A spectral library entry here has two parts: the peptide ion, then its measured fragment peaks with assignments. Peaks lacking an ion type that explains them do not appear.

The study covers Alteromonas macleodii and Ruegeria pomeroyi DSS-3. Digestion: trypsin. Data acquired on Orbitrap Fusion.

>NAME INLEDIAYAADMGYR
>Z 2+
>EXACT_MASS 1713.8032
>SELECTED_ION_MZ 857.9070
• m/z:157.134 | rel:0.064 | annotation:internal-IA-CO
• m/z:175.119 | rel:0.207 | annotation:y1
• m/z:185.129 | rel:0.079 | annotation:internal-IA
• m/z:200.139 | rel:0.175 | annotation:a2
• m/z:211.107 | rel:0.147 | annotation:b2-NH3
• m/z:215.138 | rel:0.043 | annotation:internal-LE-CO
• m/z:228.134 | rel:1.000 | annotation:b2
• m/z:229.117 | rel:0.048 | annotation:internal-DI
• m/z:235.108 | rel:0.044 | annotation:internal-AY
• m/z:243.134 | rel:0.087 | annotation:internal-LE
• m/z:245.076 | rel:0.115 | annotation:internal-ED
• m/z:258.110 | rel:0.040 | annotation:internal-AAD
• m/z:300.155 | rel:0.071 | annotation:internal-DIA
• m/z:340.150 | rel:0.063 | annotation:internal-LED-H2O
• m/z:341.218 | rel:0.208 | annotation:b3
• m/z:357.177 | rel:0.115 | annotation:internal-NLE
• m/z:358.160 | rel:0.217 | annotation:internal-LED
• m/z:378.177 | rel:0.039 | annotation:y3-NH3
• m/z:395.203 | rel:0.087 | annotation:y3
• m/z:453.233 | rel:0.051 | annotation:b4-NH3
• m/z:470.263 | rel:0.052 | annotation:b4
• m/z:472.202 | rel:0.206 | annotation:internal-NLED
• m/z:526.244 | rel:0.627 | annotation:y4
• m/z:567.274 | rel:0.042 | annotation:b5-H2O
• m/z:568.263 | rel:0.097 | annotation:b5-NH3
• m/z:585.288 | rel:0.137 | annotation:b5
• m/z:641.269 | rel:0.113 | annotation:y5
• m/z:712.305 | rel:0.210 | annotation:y6
• m/z:783.344 | rel:0.372 | annotation:y7
• m/z:946.407 | rel:0.574 | annotation:y8
• m/z:1017.445 | rel:0.847 | annotation:y9
• m/z:1130.530 | rel:0.252 | annotation:y10
• m/z:1245.556 | rel:0.381 | annotation:y11
• m/z:1374.599 | rel:0.265 | annotation:y12
• m/z:1487.687 | rel:0.176 | annotation:y13
//
Confidence in the match: confident

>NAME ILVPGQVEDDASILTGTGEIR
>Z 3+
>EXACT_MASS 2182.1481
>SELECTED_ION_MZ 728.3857
• m/z:158.092 | rel:0.075 | annotation:y1-NH3
• m/z:159.076 | rel:0.077 | annotation:internal-AS
• m/z:169.133 | rel:0.116 | annotation:internal-VP-CO
• m/z:175.119 | rel:0.356 | annotation:y1
• m/z:197.128 | rel:0.257 | annotation:internal-VP
• m/z:199.180 | rel:0.396 | annotation:a2
• m/z:215.139 | rel:0.084 | annotation:internal-LT
• m/z:227.175 | rel:0.954 | annotation:b2
• m/z:245.077 | rel:0.092 | annotation:internal-ED
• m/z:283.140 | rel:0.296 | annotation:internal-PGQ
• m/z:288.202 | rel:0.279 | annotation:y2
• m/z:326.243 | rel:0.159 | annotation:b3
• m/z:382.208 | rel:0.182 | annotation:internal-VPGQ
• m/z:474.268 | rel:0.182 | annotation:y4
• m/z:511.251 | rel:0.117 | annotation:internal-PGQVE
• m/z:575.314 | rel:0.349 | annotation:y5
• m/z:614.324 | rel:0.075 | annotation:y6-H2O
• m/z:626.277 | rel:0.160 | annotation:internal-PGQVED
• m/z:632.336 | rel:0.844 | annotation:y6
• m/z:715.376 | rel:0.095 | annotation:y7-H2O
• m/z:733.383 | rel:1.000 | annotation:y7
• m/z:828.459 | rel:0.154 | annotation:y8-H2O
• m/z:846.468 | rel:0.661 | annotation:y8
• m/z:959.559 | rel:0.091 | annotation:y9
• m/z:1046.586 | rel:0.110 | annotation:y10
• m/z:1206.596 | rel:0.179 | annotation:b12-H2O
• m/z:1224.606 | rel:0.103 | annotation:b12
//
Confidence in the match: probable

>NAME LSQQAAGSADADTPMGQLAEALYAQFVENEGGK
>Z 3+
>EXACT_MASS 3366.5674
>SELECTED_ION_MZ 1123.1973
• m/z:173.092 | rel:0.184 | annotation:internal-AE-CO
• m/z:185.128 | rel:0.086 | annotation:internal-LA
• m/z:200.102 | rel:0.241 | annotation:internal-QA
• m/z:201.086 | rel:0.311 | annotation:internal-AE
• m/z:204.133 | rel:0.136 | annotation:y2
• m/z:217.081 | rel:0.147 | annotation:internal-DT
• m/z:229.099 | rel:0.140 | annotation:internal-PM
• m/z:261.155 | rel:0.409 | annotation:y3
• m/z:272.124 | rel:0.233 | annotation:internal-AEA
• m/z:344.154 | rel:0.083 | annotation:internal-SQQ
• m/z:372.183 | rel:0.205 | annotation:y4-H2O
• m/z:390.198 | rel:0.220 | annotation:y4
• m/z:414.178 | rel:0.549 | annotation:internal-PMGQ
• m/z:457.239 | rel:0.161 | annotation:b4
• m/z:504.241 | rel:0.598 | annotation:y5
• m/z:527.261 | rel:0.195 | annotation:internal-PMGQL
• m/z:528.273 | rel:0.484 | annotation:b5
• m/z:581.297 | rel:0.164 | annotation:b6-H2O
• m/z:599.315 | rel:0.324 | annotation:b6
• m/z:633.281 | rel:0.650 | annotation:y6
• m/z:732.348 | rel:0.484 | annotation:y7
• m/z:743.360 | rel:0.202 | annotation:b8
• m/z:796.383 | rel:0.142 | annotation:b9-H2O
• m/z:814.401 | rel:0.194 | annotation:b9
• m/z:879.420 | rel:0.555 | annotation:y8
• m/z:929.418 | rel:0.162 | annotation:b10
• m/z:990.452 | rel:0.343 | annotation:y9-NH3
• m/z:1000.461 | rel:0.207 | annotation:b11
• m/z:1007.474 | rel:0.438 | annotation:y9
• m/z:1078.513 | rel:0.995 | annotation:y10
• m/z:1115.503 | rel:0.250 | annotation:b12
• m/z:1198.516 | rel:0.246 | annotation:b13-H2O
• m/z:1216.539 | rel:0.385 | annotation:b13
• m/z:1241.576 | rel:1.000 | annotation:y11
• m/z:1354.665 | rel:0.493 | annotation:y12
• m/z:1425.691 | rel:0.415 | annotation:y13
• m/z:1444.627 | rel:0.134 | annotation:b15
• m/z:1554.737 | rel:0.280 | annotation:y14
• m/z:1625.783 | rel:0.234 | annotation:y15
• m/z:1626.781 | rel:0.263 | annotation:y15 iso1
//
Confidence in the match: confident

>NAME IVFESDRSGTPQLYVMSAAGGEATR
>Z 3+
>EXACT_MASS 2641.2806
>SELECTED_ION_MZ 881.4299
• m/z:175.119 | rel:0.274 | annotation:y1
• m/z:185.164 | rel:0.535 | annotation:a2
• m/z:198.123 | rel:0.081 | annotation:internal-PQ-CO
• m/z:213.159 | rel:0.386 | annotation:b2
• m/z:226.118 | rel:0.482 | annotation:internal-PQ
• m/z:235.142 | rel:0.115 | annotation:internal-YV-CO
• m/z:263.136 | rel:0.115 | annotation:internal-YV
• m/z:276.165 | rel:0.085 | annotation:y2
• m/z:277.152 | rel:0.096 | annotation:internal-LY
• m/z:339.202 | rel:0.236 | annotation:internal-PQL
• m/z:347.203 | rel:0.150 | annotation:y3
• m/z:502.264 | rel:0.049 | annotation:internal-PQLY
• m/z:533.268 | rel:0.253 | annotation:y5
• m/z:590.288 | rel:0.822 | annotation:y6
• m/z:650.314 | rel:0.094 | annotation:b12-H2O++
• m/z:659.321 | rel:0.372 | annotation:b12++
• m/z:661.325 | rel:0.813 | annotation:y7
• m/z:663.324 | rel:0.083 | annotation:y13++
• m/z:715.867 | rel:0.353 | annotation:b13++
• m/z:716.365 | rel:0.401 | annotation:b13++ iso1
• m/z:732.362 | rel:0.467 | annotation:y8
• m/z:797.393 | rel:0.103 | annotation:b14++
• m/z:819.393 | rel:0.887 | annotation:y9
• m/z:932.425 | rel:0.050 | annotation:y10-H2O
• m/z:950.435 | rel:1.000 | annotation:y10
• m/z:1049.503 | rel:0.514 | annotation:y11
• m/z:1074.511 | rel:0.088 | annotation:b10-H2O
• m/z:1092.530 | rel:0.678 | annotation:b10
• m/z:1206.564 | rel:0.049 | annotation:y23-H2O++
• m/z:1212.566 | rel:0.356 | annotation:y12
• m/z:1215.566 | rel:0.213 | annotation:y23++
• m/z:1317.640 | rel:0.286 | annotation:b12
• m/z:1430.729 | rel:0.256 | annotation:b13
//
Confidence in the match: confident

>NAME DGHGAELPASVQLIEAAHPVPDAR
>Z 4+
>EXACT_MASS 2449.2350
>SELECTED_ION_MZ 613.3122
• m/z:159.113 | rel:0.091 | annotation:internal-SV-CO
• m/z:169.097 | rel:0.133 | annotation:internal-PA
• m/z:175.119 | rel:0.210 | annotation:y1
• m/z:187.108 | rel:0.069 | annotation:internal-SV
• m/z:197.128 | rel:0.102 | annotation:internal-PV
• m/z:201.087 | rel:0.132 | annotation:internal-AE
• m/z:215.139 | rel:0.323 | annotation:internal-EL-CO
• m/z:228.134 | rel:0.149 | annotation:internal-VQ
• m/z:235.119 | rel:0.123 | annotation:internal-HP
• m/z:238.118 | rel:0.250 | annotation:internal-PAS-H2O
• m/z:242.150 | rel:0.083 | annotation:internal-QL
• m/z:243.133 | rel:0.101 | annotation:internal-EL
• m/z:246.156 | rel:1.000 | annotation:y2
• m/z:256.129 | rel:0.093 | annotation:internal-PAS
• m/z:284.123 | rel:0.087 | annotation:internal-PDA
• m/z:310.114 | rel:0.095 | annotation:b3
• m/z:314.170 | rel:0.146 | annotation:internal-AEL
• m/z:315.167 | rel:0.126 | annotation:internal-SVQ
• m/z:367.136 | rel:0.070 | annotation:b4
• m/z:389.180 | rel:0.109 | annotation:b8++
• m/z:396.212 | rel:0.084 | annotation:y7++
• m/z:428.250 | rel:0.101 | annotation:internal-SVQL
• m/z:438.173 | rel:0.128 | annotation:b5
• m/z:458.236 | rel:0.167 | annotation:y4
• m/z:467.251 | rel:0.089 | annotation:y9++
• m/z:531.765 | rel:0.087 | annotation:y10++
• m/z:567.215 | rel:0.396 | annotation:b6
• m/z:588.313 | rel:0.214 | annotation:y11++
• m/z:644.857 | rel:0.182 | annotation:y12++
• m/z:645.359 | rel:0.250 | annotation:y12++ iso1
• m/z:652.305 | rel:0.132 | annotation:a7
• m/z:654.355 | rel:0.860 | annotation:y6
• m/z:662.286 | rel:0.084 | annotation:b7-H2O
• m/z:680.297 | rel:0.828 | annotation:b7
• m/z:700.375 | rel:0.133 | annotation:y13-NH3++
• m/z:708.884 | rel:0.099 | annotation:y13++
• m/z:791.415 | rel:0.238 | annotation:y7
• m/z:848.397 | rel:0.111 | annotation:b9
• m/z:862.449 | rel:0.137 | annotation:y8
• m/z:917.406 | rel:0.218 | annotation:b10-H2O
• m/z:933.491 | rel:0.090 | annotation:y9
• m/z:935.415 | rel:0.107 | annotation:b10
• m/z:1062.528 | rel:0.134 | annotation:y10
• m/z:1175.614 | rel:0.094 | annotation:y11
//
Confidence in the match: probable